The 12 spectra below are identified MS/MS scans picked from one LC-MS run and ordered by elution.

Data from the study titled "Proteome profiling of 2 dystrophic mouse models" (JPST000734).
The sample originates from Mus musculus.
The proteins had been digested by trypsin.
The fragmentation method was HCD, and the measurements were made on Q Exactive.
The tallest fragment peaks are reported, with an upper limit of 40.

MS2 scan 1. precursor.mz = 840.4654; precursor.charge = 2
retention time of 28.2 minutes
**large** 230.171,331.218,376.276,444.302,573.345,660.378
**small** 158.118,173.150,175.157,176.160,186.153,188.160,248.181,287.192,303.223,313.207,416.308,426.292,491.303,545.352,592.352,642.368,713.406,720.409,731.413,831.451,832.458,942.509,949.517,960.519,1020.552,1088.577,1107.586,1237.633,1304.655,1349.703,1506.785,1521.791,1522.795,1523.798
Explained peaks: 376.276 [y1], 491.303 [y2], 592.352 [y3], 720.409 [y4], 949.517 [y6], 1020.552 [y7], 1107.586 [y8], 1349.703 [y10], 331.218 [b1], 444.302 [b2], 573.345 [b3], 660.378 [b4], 731.413 [b5], 832.458 [b6], 960.519 [b7], 1088.577 [b8], 1304.655 [b10], 426.292 [b2-H2O], 642.368 [b4-H2O], 713.406 [b5-H2O], 942.509 [b7-H2O], 303.223 [a1], 416.308 [a2], 545.352 [a3], 230.171 [tag ion]
Proposed sequence: [TMT6plex]-TIESATQQTDK[TMT6plex] (99%)
Theoretical neutral mass: 1678.9143 Da | Precursor error: +1.1 ppm

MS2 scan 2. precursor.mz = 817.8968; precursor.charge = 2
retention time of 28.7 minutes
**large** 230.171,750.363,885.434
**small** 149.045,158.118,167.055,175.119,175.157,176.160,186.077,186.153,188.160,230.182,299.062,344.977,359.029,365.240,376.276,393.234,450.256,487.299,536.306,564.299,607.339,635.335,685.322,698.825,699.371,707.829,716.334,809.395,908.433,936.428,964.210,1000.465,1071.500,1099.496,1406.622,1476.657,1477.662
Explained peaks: 376.276 [y1], 536.306 [y2], 699.371 [y3], 885.434 [y5], 1000.465 [y6], 1071.500 [y7], 393.234 [b1], 450.256 [b2], 564.299 [b3], 635.335 [b4], 750.363 [b5], 936.428 [b7], 1099.496 [b8], 365.240 [a1], 607.339 [a4], 908.433 [a7], 230.171 [tag ion]
Proposed sequence: [TMT6plex]-YGNADGEYC[Carbamidomethyl]K[TMT6plex] (99%)
Theoretical neutral mass: 1633.7812 Da | Precursor error: -1.3 ppm

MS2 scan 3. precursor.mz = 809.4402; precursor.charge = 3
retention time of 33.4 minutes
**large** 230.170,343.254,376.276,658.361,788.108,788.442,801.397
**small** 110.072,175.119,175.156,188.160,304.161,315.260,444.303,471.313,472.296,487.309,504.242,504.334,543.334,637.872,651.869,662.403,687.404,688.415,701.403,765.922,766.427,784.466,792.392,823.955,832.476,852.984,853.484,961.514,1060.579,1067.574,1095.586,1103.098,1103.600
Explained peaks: 376.276 [y1], 504.334 [y2], 343.254 [b1], 472.296 [b2], 543.334 [b3], 658.361 [b4], 651.869 [b8²⁺], 701.403 [b9²⁺], 765.922 [b10²⁺], 487.309 [y2-NH3], 688.415 [y4-CH4SO], 832.476 [y6-CH4SO], 961.514 [y7-CH4SO], 1060.579 [y8-CH4SO], 315.260 [a1], 444.303 [a2], 788.108 [parent-CH4SO³⁺], 230.170 [tag ion], 766.427 [b10²⁺ isotope], 788.442 [parent-CH4SO³⁺ isotope]
Proposed sequence: [TMT6plex]-LEADGTEK[TMT6plex]VEGSM[Oxidation]TQK[TMT6plex] (99%)
Theoretical neutral mass: 2425.2979 Da | Precursor error: +0.4 ppm

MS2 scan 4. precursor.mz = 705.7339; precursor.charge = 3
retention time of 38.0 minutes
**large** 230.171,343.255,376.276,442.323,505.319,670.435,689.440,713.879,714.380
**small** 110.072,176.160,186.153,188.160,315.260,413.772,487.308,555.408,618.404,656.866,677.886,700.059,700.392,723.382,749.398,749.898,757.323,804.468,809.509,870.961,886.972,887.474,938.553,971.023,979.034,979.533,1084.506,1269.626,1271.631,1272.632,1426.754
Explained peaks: 376.276 [y1], 505.319 [y2], 618.404 [y3], 689.440 [y4], 804.468 [y5], 723.382 [y10²⁺], 886.972 [y13²⁺], 343.255 [b1], 442.323 [b2], 555.408 [b3], 670.435 [b4], 413.772 [b5²⁺], 1426.754 [b10], 713.879 [b10²⁺], 749.398 [b11²⁺], 487.308 [y2-H2O], 1272.632 [y9-NH3], 714.380 [y10-H2O²⁺], 809.509 [b5-NH3], 938.553 [b6-NH3], 315.260 [a1], 700.059 [parent-NH3³⁺], 230.171 [tag ion], 700.392 [parent-NH3³⁺ isotope], 749.898 [b11²⁺ isotope], 887.474 [y13²⁺ isotope]
Proposed sequence: [TMT6plex]-IVIDREQNNDALEK[TMT6plex] (99%)
Theoretical neutral mass: 2114.1737 Da | Precursor error: +2.9 ppm

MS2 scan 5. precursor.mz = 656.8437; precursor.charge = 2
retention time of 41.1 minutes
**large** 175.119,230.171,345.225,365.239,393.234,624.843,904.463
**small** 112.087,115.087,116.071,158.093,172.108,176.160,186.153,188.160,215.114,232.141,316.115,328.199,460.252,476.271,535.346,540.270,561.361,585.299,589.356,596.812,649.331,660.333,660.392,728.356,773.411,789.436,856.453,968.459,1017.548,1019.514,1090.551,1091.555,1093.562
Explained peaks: 175.119 [y1], 232.141 [y2], 345.225 [y3], 460.252 [y4], 660.333 [y6], 773.411 [y7], 393.234 [b1], 540.270 [b2], 968.459 [b6], 158.093 [y1-NH3], 215.114 [y2-NH3], 328.199 [y3-NH3], 856.453 [y8-CH4SO], 476.271 [b2-CH4SO], 589.356 [b3-CH4SO], 660.392 [b4-CH4SO], 789.436 [b5-CH4SO], 904.463 [b6-CH4SO], 1017.548 [b7-CH4SO], 365.239 [a1], 624.843 [parent-CH4SO²⁺], 316.115 [internal AED], 112.087 [Imm-R-NH3], 230.171 [tag ion]
Proposed sequence: [TMT6plex]-YM[Oxidation]IAEDLGR (99%)
Theoretical neutral mass: 1311.6696 Da | Precursor error: +2.5 ppm

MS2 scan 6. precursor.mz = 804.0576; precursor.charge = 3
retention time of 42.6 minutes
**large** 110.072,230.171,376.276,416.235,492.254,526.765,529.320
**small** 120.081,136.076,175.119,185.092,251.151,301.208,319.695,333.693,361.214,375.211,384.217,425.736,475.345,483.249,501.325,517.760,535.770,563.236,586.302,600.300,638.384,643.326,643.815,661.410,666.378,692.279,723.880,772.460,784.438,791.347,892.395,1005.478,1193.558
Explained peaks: 175.119 [y1], 563.236 [y4], 692.279 [y5], 791.347 [y6], 892.395 [y7], 1005.478 [y8], 1193.558 [y10], 301.208 [b1], 416.235 [b2], 529.320 [b3], 666.378 [b4], 333.693 [b4²⁺], 384.217 [b5²⁺], 492.254 [b7²⁺], 535.770 [b8²⁺], 375.211 [b5-H2O²⁺], 425.736 [b6-H2O²⁺], 483.249 [b7-H2O²⁺], 526.765 [b8-H2O²⁺], 600.300 [b9-H2O²⁺], 643.815 [b10-H2O²⁺], 501.325 [a3], 638.384 [a4], 251.151 [internal IH], 110.072 [Imm-H], 120.081 [Imm-F], 230.171 [tag ion]
Proposed sequence: [TMT6plex]-ADIHTTDSFSTLTVENC[Carbamidomethyl]NR (99%)
Theoretical neutral mass: 2409.1433 Da | Precursor error: +3.2 ppm

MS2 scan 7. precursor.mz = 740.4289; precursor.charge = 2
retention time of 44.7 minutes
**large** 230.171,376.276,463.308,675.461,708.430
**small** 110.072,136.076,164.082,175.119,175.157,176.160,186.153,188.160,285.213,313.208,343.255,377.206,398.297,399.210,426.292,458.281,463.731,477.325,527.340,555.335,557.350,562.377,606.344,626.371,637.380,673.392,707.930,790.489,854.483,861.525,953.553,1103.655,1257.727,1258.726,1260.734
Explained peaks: 376.276 [y1], 463.308 [y2], 562.377 [y3], 675.461 [y4], 790.489 [y5], 861.525 [y6], 1103.655 [y8], 377.206 [b1], 426.292 [b2-CH4SO], 555.335 [b3-CH4SO], 626.371 [b4-CH4SO], 854.483 [b6-CH4SO], 953.553 [b7-CH4SO], 708.430 [parent-CH4SO²⁺], 230.171 [tag ion]
Proposed sequence: [TMT6plex]-M[Oxidation]LEADLVSK[TMT6plex] (99%)
Theoretical neutral mass: 1478.8420 Da | Precursor error: +0.8 ppm

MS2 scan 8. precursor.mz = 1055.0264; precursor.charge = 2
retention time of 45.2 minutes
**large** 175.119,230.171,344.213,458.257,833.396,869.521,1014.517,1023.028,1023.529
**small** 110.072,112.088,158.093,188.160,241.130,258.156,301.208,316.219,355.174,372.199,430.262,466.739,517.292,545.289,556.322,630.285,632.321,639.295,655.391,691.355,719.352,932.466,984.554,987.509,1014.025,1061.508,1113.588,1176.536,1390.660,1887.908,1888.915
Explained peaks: 175.119 [y1], 344.213 [b1], 458.257 [b2], 545.289 [b3], 632.321 [b4], 719.352 [b5], 833.396 [b6], 932.466 [b7], 1061.508 [b8], 1176.536 [b9], 1390.660 [b11], 158.093 [y1-NH3], 258.156 [y2-CH4SO], 372.199 [y3-CH4SO], 556.322 [y5-CH4SO], 655.391 [y6-CH4SO], 869.521 [y8-CH4SO], 984.554 [y9-CH4SO], 1113.588 [y10-CH4SO], 316.219 [a1], 430.262 [a2], 517.292 [a3], 691.355 [a5], 1023.028 [parent-CH4SO²⁺], 112.088 [Imm-R-NH3], 230.171 [tag ion], 1023.529 [parent-CH4SO²⁺ isotope]
Proposed sequence: [TMT6plex]-NNSSSNVEDTIVALNM[Oxidation]R (99%)
Theoretical neutral mass: 2108.0371 Da | Precursor error: +0.5 ppm

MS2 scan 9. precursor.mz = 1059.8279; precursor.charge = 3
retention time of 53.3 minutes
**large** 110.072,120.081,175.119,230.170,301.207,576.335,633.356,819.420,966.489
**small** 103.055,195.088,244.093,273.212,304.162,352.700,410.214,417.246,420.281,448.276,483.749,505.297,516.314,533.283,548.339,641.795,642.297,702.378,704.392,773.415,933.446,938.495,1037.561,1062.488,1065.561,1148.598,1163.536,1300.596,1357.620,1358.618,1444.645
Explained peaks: 175.119 [y1], 304.162 [y2], 417.246 [y3], 516.314 [y4], 702.378 [y6], 773.415 [y7], 933.446 [y8], 1062.488 [y9], 1163.536 [y10], 1300.596 [y11], 1357.620 [y12], 1444.645 [y13], 301.207 [b1], 448.276 [b2], 505.297 [b3], 576.335 [b4], 633.356 [b5], 704.392 [b6], 819.420 [b7], 966.489 [b8], 1065.561 [b9], 641.795 [y11-H2O²⁺], 1148.598 [b10-CH4SO], 273.212 [a1], 420.281 [a2], 548.339 [a4], 938.495 [a8], 1037.561 [a9], 195.088 [internal GH], 244.093 [internal GAD], 110.072 [Imm-H], 120.081 [Imm-F], 230.170 [tag ion], 642.297 [y11-H2O²⁺ isotope], 1358.618 [y12 isotope]
Proposed sequence: [TMT6plex]-AFGAGADFVM[Oxidation]LGGM[Oxidation]FSGHTEC[Carbamidomethyl]AGEVIER (99%)
Theoretical neutral mass: 3176.4568 Da | Precursor error: +1.6 ppm

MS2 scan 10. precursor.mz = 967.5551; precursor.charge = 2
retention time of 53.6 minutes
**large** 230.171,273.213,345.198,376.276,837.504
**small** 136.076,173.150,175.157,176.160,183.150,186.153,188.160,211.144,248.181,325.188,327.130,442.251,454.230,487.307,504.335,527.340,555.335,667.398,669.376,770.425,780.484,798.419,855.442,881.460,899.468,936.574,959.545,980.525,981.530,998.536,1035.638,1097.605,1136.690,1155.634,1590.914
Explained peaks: 376.276 [y1], 504.335 [y2], 667.398 [y3], 780.484 [y4], 837.504 [y5], 936.574 [y6], 1035.638 [y7], 1136.690 [y8], 345.198 [b1], 442.251 [b2], 555.335 [b3], 669.376 [b4], 798.419 [b5], 899.468 [b6], 998.536 [b7], 1097.605 [b8], 487.307 [y2-NH3], 881.460 [b6-H2O], 980.525 [b7-H2O], 527.340 [a3], 770.425 [a5], 183.150 [internal PL-CO], 211.144 [internal PL], 325.188 [internal PLN], 454.230 [internal PLNE], 136.076 [Imm-Y], 230.171 [tag ion], 981.530 [b7-H2O isotope]
Proposed sequence: [TMT6plex]-DPLNETVVGLYQK[TMT6plex] (99%)
Theoretical neutral mass: 1933.0926 Da | Precursor error: +1.6 ppm

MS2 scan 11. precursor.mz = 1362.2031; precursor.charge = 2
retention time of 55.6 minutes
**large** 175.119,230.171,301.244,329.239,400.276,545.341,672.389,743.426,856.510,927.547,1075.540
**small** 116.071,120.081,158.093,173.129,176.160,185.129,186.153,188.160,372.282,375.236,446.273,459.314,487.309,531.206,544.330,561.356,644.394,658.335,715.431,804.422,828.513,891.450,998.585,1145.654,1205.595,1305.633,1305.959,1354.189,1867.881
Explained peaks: 175.119 [y1], 375.236 [y3], 446.273 [y4], 545.341 [y5], 804.422 [y8], 891.450 [y9], 1075.540 [y11], 1305.633 [y13], 1867.881 [y18], 329.239 [b1], 400.276 [b2], 487.309 [b3], 544.330 [b4], 672.389 [b5], 743.426 [b6], 856.510 [b7], 927.547 [b8], 998.585 [b9], 1145.654 [b10], 158.093 [y1-NH3], 301.244 [a1], 372.282 [a2], 459.314 [a3], 644.394 [a5], 715.431 [a6], 828.513 [a7], 185.129 [internal AL], 531.206 [internal PSSGSD], 120.081 [Imm-F], 230.171 [tag ion]
Proposed sequence: [TMT6plex]-VASGQALAAFC[Carbamidomethyl]LTEPSSGSDVASIR (99%)
Theoretical neutral mass: 2722.3799 Da | Precursor error: +4.3 ppm

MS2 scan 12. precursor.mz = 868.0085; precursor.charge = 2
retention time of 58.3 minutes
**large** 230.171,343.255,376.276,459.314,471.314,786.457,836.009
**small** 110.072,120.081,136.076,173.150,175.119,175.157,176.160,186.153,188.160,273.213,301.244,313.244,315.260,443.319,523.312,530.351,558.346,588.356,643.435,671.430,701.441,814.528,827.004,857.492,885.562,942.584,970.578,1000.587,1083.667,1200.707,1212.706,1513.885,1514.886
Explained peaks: 376.276 [y1], 523.312 [y2], 343.255 [b1], 471.314 [b2], 558.346 [b3], 671.430 [b4], 786.457 [b5], 857.492 [b6], 970.578 [b7], 1083.667 [b8], 1212.706 [b9], 459.314 [y2-CH4SO], 588.356 [y3-CH4SO], 701.441 [y4-CH4SO], 814.528 [y5-CH4SO], 885.562 [y6-CH4SO], 1000.587 [y7-CH4SO], 1200.707 [y9-CH4SO], 315.260 [a1], 443.319 [a2], 530.351 [a3], 643.435 [a4], 942.584 [a7], 836.009 [parent-CH4SO²⁺], 230.171 [tag ion]
Proposed sequence: [TMT6plex]-LQSLDALLEM[Oxidation]K[TMT6plex] (99%)
Theoretical neutral mass: 1734.0003 Da | Precursor error: +1.2 ppm